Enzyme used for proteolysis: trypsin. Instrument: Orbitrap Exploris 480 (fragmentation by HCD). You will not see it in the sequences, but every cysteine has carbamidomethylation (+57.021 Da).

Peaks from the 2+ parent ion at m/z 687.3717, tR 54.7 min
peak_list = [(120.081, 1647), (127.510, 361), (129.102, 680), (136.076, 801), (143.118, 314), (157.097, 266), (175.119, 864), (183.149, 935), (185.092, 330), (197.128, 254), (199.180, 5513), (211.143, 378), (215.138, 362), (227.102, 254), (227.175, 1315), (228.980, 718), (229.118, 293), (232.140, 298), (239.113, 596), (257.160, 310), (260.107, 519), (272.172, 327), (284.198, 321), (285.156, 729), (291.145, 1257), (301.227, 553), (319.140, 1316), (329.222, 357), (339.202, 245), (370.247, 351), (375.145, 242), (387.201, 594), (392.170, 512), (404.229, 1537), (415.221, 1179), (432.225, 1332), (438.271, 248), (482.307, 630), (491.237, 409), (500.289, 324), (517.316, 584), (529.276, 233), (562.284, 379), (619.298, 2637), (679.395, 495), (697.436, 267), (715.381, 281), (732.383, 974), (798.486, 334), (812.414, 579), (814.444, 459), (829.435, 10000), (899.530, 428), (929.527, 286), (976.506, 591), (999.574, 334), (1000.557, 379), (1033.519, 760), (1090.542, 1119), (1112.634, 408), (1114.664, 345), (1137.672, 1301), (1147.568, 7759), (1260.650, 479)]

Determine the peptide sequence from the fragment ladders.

Precursor neutral mass is 1372.729 Da (m/z 687.3717, charge state 2+).

Starting from water plus a proton (19.018), the y series reads from the C-terminus:
y1 175.119: +156.101 = R
y2 232.140: +57.021 = G
y3 392.170: +160.030 = C(+57.02)
y4 491.237: +99.067 = V
y 619.298: +128.061 = a mass that would fit Q, or A + G
y 732.383: +113.085 = L/I
y 829.435: +97.052 = P
y 976.506: +147.071 = F
y 1033.519: +57.013 = G
y 1090.542: +57.023 = G
y 1147.568: +57.026 = G
y 1260.650: +113.082 = L/I
Remaining mass between the last y ion and MH+: 113.09 = L/I

b ladder, read from the N-terminal end, beginning with a proton (1.007):
b2 227.175: +226.168 = perhaps L/I + L/I
b3 284.198: +57.023 = G

These steps get as far as LLGGGFPL{128.061}VCGR, leaving the gaps open. L is written for L/I.

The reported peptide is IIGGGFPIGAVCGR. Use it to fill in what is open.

128.061: GA, 128.059 by calculation
The peptide's calculated mass is 1372.729 Da.

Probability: 99%
Annotated peaks: 120.081 imm(F), 175.119 y1, 183.149 internal PI-CO, 199.180 a2, 211.143 internal PI, 227.175 b2, 232.140 y2, 260.107 internal VC, 284.198 b3, 285.156 internal IGGG, 319.140 internal GGGF, 339.202 internal PIGA, 375.145 y3-NH3, 392.170 y3, 415.221 y8(2+), 438.271 internal PIGAV, 491.237 y4, 619.298 y6, 732.383 y7, 812.414 y8-NH3, 829.435 y8, 976.506 y9, 1033.519 y10, 1090.542 y11, 1147.568 y12, 1260.650 y13